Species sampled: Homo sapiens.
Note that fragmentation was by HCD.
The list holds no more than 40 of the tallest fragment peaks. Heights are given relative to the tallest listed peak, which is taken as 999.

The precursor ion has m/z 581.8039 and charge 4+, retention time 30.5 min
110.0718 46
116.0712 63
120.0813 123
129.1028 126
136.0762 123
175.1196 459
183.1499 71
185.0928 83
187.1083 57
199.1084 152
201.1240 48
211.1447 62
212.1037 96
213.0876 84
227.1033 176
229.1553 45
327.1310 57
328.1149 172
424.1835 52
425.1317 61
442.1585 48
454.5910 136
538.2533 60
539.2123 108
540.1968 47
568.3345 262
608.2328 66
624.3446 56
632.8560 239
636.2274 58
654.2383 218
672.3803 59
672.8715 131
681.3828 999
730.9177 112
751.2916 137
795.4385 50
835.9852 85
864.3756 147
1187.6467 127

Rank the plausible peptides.
DPNPDDPLVPEIARIYKTDR - 0.95

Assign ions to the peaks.
y1 175.1196 | y6 795.4385 | y9++ 568.3345 | y10++ 632.8560 | y11++ 681.3828 | y11+++ 454.5910 | y12++ 730.9177 | y14++ 835.9852 | b2 213.0876 | b3 327.1310 | b4 424.1835 | b5 539.2123 | b6 654.2383 | b7 751.2916 | b8 864.3756 | y10-NH3++ 624.3446 | y11-H2O++ 672.3803 | y11-NH3++ 672.8715 | b6-H2O 636.2274 | a2 185.0928 | int PL-CO 183.1499 | int PE-CO 199.1084 | int PL 211.1447 | int PN 212.1037 | int PE 227.1033 | int PDD 328.1149 | int NPDD 442.1585 | int PDDPL 538.2533 | immonium Y 136.0762